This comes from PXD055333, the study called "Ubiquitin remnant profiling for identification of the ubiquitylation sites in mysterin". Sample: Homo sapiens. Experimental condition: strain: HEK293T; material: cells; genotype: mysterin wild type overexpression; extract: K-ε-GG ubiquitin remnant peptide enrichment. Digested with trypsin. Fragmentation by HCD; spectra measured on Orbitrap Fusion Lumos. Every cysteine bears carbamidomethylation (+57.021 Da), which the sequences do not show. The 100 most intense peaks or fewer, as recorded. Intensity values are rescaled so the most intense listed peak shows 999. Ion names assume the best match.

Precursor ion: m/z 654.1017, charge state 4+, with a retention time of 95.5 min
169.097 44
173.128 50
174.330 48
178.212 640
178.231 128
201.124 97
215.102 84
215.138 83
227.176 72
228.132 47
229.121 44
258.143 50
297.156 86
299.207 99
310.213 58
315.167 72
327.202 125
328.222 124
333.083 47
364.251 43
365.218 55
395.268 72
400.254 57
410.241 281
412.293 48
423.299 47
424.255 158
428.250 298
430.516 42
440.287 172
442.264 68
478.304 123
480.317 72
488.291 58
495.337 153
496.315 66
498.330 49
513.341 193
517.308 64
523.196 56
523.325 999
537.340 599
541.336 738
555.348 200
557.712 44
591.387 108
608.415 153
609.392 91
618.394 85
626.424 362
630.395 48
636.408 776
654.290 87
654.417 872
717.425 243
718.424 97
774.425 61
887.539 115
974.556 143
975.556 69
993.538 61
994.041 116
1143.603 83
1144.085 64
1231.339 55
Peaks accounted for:
m/z 215.10: b2
m/z 517.31: y3
m/z 630.40: y4
m/z 717.43: y5
m/z 718.42: y5 isotope
m/z 887.54: y7
m/z 974.56: y8
m/z 975.56: y8 isotope
m/z 993.54: y17++
m/z 994.04: y17++ isotope
m/z 1143.60: y20++
Suggested sequence: VDLSNVLDLHAFDSLSGISLQK[GG]K (75%); alternatively VDLSNVLDLHAFDSLSGISLQKK[GG] (15%)
Positional isomers that this scan does not fully resolve.
Measured neutral mass: 2612.378 Da